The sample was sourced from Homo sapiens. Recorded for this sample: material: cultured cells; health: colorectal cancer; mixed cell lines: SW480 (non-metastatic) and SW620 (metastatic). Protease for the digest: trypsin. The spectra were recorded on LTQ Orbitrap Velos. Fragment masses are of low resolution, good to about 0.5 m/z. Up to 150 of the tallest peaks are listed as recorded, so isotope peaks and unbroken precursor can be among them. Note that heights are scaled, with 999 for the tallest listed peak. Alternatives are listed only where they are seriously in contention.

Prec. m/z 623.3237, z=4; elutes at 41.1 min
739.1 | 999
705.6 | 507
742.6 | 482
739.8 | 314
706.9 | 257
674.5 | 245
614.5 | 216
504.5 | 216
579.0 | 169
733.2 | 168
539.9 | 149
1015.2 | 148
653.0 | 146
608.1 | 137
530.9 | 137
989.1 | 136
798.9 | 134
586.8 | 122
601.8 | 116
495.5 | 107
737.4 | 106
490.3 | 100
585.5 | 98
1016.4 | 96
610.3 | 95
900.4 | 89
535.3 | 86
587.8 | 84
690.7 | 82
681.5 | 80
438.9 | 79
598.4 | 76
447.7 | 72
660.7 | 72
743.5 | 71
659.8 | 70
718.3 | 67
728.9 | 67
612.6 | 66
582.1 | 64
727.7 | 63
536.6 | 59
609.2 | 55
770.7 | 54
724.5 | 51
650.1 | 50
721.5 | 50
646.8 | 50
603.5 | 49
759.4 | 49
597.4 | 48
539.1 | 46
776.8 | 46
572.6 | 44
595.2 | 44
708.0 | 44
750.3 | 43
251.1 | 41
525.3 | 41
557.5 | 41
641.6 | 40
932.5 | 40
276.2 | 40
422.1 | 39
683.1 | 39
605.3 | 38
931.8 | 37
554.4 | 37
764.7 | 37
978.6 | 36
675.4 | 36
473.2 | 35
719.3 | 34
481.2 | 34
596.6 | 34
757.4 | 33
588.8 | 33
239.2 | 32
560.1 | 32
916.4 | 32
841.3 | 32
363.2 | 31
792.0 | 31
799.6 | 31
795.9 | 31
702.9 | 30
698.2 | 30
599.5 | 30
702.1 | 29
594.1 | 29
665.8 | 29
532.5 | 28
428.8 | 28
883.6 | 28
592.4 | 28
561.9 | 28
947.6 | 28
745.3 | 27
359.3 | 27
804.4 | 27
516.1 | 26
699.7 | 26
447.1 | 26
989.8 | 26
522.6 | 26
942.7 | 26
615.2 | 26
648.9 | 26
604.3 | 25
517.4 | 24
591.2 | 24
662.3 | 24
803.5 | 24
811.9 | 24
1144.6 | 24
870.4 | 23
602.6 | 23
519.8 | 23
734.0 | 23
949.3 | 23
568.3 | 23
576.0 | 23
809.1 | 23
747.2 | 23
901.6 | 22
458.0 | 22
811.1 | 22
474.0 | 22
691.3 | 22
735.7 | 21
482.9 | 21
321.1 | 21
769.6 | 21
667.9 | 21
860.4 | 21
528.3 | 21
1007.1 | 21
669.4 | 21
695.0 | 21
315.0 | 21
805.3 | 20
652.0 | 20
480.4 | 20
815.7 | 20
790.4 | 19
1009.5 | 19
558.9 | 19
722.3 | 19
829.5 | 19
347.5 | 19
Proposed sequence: FKTHNEHLAGVLKDYSDITSSK, probability 0.99
Molecular formula: C110H172N30O36; Monoisotopic mass: 2489.2551 Da; Precursor mass error: +4.3 ppm; Explained intensity: 37%; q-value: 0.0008; Protein: Transcription initiation factor IIE subunit beta (GTF2E2, P29084); Location: 270-291; Taxon: Homo sapiens
Peak identities: 705.6: y19^3+; 742.6: y14^2+; 706.9: y13^2+; 674.5: b12^2+; 614.5: b16^3+; 504.5: b8^2+; 579.0: y16^3+; 539.9: b9^2+; 1015.2: y9; 653.0: b17^3+; 989.1: y18^2+; 798.9: y15^2+; 495.5: y14^3+ or b8-H2O^2+; 737.4: y7; 585.5: b15^3+; 1016.4: y9 M+1; 610.3: b5-H2O; 900.4: y8; 535.3: y5; 690.7: b18^3+; 276.2: b2; 757.4: b6